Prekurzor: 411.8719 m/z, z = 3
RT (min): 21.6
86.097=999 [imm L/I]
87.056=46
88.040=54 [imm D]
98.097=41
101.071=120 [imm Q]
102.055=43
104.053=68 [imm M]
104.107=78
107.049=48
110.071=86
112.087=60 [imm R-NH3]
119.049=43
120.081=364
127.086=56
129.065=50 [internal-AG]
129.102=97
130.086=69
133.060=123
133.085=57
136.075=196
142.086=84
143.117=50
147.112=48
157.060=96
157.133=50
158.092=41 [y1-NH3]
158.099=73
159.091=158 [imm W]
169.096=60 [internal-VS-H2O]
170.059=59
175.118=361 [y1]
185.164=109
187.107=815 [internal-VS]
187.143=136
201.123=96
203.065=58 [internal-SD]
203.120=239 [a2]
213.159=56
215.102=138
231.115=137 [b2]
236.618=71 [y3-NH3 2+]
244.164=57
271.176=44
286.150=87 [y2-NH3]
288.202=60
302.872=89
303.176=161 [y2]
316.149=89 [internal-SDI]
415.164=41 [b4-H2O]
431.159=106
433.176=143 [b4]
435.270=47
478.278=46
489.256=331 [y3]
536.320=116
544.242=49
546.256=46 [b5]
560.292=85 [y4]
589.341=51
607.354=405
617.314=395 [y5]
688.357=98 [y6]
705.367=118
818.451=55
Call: MVSDIAGAWQR (prob. 0.99)
Molecular formula: C53H84N16O16S
From protein: Alpha-actinin-2 (Actn2, Q9JI91)
Location: 367-377
Observed mass: 1232.594 Da
Residues the ladder does not order: M1-V2, S3-D4

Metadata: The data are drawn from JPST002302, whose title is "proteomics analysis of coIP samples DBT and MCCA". Derived from Mus musculus. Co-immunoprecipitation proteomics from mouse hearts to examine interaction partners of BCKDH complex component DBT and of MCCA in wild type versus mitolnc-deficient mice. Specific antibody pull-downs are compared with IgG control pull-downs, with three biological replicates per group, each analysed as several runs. The digestion used trypsin. Instrument: Q Exactive (fragmentation by HCD).